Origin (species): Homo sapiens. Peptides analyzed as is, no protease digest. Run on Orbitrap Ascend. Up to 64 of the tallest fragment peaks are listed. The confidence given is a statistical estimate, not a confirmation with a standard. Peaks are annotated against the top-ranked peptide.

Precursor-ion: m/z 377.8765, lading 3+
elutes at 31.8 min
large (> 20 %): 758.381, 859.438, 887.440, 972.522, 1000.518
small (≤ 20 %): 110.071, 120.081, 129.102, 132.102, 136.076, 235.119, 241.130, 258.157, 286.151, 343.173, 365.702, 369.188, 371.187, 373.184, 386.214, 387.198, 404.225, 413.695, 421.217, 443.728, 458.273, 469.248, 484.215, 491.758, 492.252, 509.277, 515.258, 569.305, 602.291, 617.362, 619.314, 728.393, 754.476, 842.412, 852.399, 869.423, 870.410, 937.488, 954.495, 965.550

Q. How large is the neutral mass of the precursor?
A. In daltons, 1130.608, from (m/z − 1.00728) × 3.

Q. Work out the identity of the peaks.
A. 132.102 y1 +L, 617.362 y5, 286.151 b2 +RE, 387.198 b3 +T, 515.258 b4 +Q, 602.291 b5 +S, 887.440 b7 +RE, 1000.518 b8 +I, 728.393 y6-NH3, 369.188 b3-H2O, 371.187 b6-NH3 2+, 869.423 b7-H2O, 870.410 b7-NH3, 491.758 b8-H2O 2+, 492.252 b8-NH3 2+, 258.157 a2, 859.438 a7, 972.522 a8, 373.184 internal SRE

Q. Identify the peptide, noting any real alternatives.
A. RETQSREIL
Reliability: confident, 99%
Alternative assignments: nothing close

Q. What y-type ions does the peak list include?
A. y1 and y5.

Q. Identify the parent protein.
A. Nuclear factor of activated T-cells 5 (NFAT5, O94916), residues 714 to 722.